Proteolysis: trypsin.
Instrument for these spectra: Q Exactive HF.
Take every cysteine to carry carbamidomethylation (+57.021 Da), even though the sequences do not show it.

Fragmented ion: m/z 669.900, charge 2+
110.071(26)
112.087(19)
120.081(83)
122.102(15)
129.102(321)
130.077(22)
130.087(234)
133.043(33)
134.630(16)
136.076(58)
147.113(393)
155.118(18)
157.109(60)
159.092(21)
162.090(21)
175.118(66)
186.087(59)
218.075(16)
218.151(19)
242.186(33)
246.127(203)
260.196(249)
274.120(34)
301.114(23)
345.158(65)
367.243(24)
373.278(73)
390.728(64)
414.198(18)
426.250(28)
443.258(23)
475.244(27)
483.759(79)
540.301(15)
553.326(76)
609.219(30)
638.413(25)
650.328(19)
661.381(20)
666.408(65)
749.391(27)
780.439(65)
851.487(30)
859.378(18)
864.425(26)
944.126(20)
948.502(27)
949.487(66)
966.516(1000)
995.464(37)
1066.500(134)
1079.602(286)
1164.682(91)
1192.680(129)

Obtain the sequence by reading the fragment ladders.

Precursor at m/z 669.900 and 2+, hence neutral mass 1337.785 Da.

Reading the y ions from the C-terminus, with water plus a proton (19.018) as the start:
y1 147.113: +128.095 = K
y2 260.196: +113.083 = L/I
y3 373.278: +113.082 = L/I
Last y ion to MH+: 965.51 = a gap, not read here

b ions: N-terminus first, starting mass one proton (1.007):
b? 367.243: +366.236 = a gap, not read here
b? 553.326: +186.083 = W
b? 666.408: +113.082 = L/I
b? 780.439: +114.031 = N
b? 851.487: +71.048 = A
b? 966.516: +115.029 = D
b? 1079.602: +113.086 = L/I
b? 1192.680: +113.078 = L/I
Subtracting water and the last b ion from MH+: 128.10 = K

That gives {366.236}WLNADLLK; these steps do not settle the rest. Any L could be I.

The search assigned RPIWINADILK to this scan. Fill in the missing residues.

RPI weighs 366.238, for the gap of 366.236.
The peptide's calculated mass is 1337.782 Da.

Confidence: near certain, 99%
Assigned peaks: 147.113: y1 +K | 260.196: y2 +L | 373.278: y3 +I | 367.243: b3 +RPI | 553.326: b4 +W | 666.408: b5 +I | 780.439: b6 +N | 390.728: b6^2 | 851.487: b7 +A | 426.250: b7^2 | 966.516: b8 +D | 483.759: b8^2 | 1079.602: b9 +I | 540.301: b9^2 | 1192.680: b10 +L | 129.102: y1-H2O | 130.087: y1-NH3 | 242.186: y2-H2O | 1164.682: y10-H2O | 948.502: b8-H2O | 949.487: b8-NH3 | 475.244: b8-NH3^2 | 638.413: a5 | 661.381: precursor-NH3^2 | 186.087: int. NA | 301.114: int. NAD | 414.198: int. INAD | 112.087: imm(R-NH3) | 159.092: imm(W)